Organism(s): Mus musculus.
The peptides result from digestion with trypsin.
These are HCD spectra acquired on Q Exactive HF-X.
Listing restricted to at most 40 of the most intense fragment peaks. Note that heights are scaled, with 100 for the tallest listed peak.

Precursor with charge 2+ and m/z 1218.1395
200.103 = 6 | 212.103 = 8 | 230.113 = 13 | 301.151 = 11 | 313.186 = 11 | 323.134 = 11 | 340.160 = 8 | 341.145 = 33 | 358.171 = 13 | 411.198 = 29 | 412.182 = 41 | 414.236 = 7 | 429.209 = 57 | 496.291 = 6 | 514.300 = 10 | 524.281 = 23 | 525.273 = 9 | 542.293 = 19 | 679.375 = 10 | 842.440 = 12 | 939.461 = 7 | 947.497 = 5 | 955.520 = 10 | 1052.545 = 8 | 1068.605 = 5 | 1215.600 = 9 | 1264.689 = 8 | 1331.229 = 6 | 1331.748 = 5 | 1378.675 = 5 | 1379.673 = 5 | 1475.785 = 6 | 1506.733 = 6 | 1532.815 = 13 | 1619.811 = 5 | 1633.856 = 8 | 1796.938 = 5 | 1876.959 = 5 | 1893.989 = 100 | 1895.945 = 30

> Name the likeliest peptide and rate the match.
QTQAIPYTGPFYLLYYQLQK
How sure: 99%

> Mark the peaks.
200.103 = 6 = internal-QA | 212.103 = 8 = b2-H2O | 230.113 = 13 = b2 | 301.151 = 11 = internal-TQA | 313.186 = 11 = internal-QAI | 323.134 = 11 = ? | 340.160 = 8 = b3-H2O | 341.145 = 33 = b3-NH3 | 358.171 = 13 = b3 | 411.198 = 29 = b4-H2O | 412.182 = 41 = b4-NH3 | 414.236 = 7 = internal-TQAI | 429.209 = 57 = b4 | 496.291 = 6 = ? | 514.300 = 10 = a5 | 524.281 = 23 = b5-H2O | 525.273 = 9 = b5-NH3 | 542.293 = 19 = b5 | 679.375 = 10 = y5 | 842.440 = 12 = y6 | 939.461 = 7 = ? | 947.497 = 5 = y15 2+ | 955.520 = 10 = y7 | 1052.545 = 8 = ? | 1068.605 = 5 = y8 | 1215.600 = 9 = ? | 1264.689 = 8 = ? | 1331.229 = 6 = ? | 1331.748 = 5 = ? | 1378.675 = 5 = ? | 1379.673 = 5 = ? | 1475.785 = 6 = y11 | 1506.733 = 6 = ? | 1532.815 = 13 = y12 | 1619.811 = 5 = ? | 1633.856 = 8 = y13 | 1796.938 = 5 = y14 | 1876.959 = 5 = y15-NH3 | 1893.989 = 100 = y15 | 1895.945 = 30 = ?

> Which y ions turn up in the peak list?
y5, y6, y7, y8, y11, y12, y13, y14 and y15.

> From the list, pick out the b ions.
b2, b3, b4 and b5.

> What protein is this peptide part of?
Cleavage and polyadenylation specificity factor subunit 3 (Cpsf3, Q9QXK7), residues 513 to 532.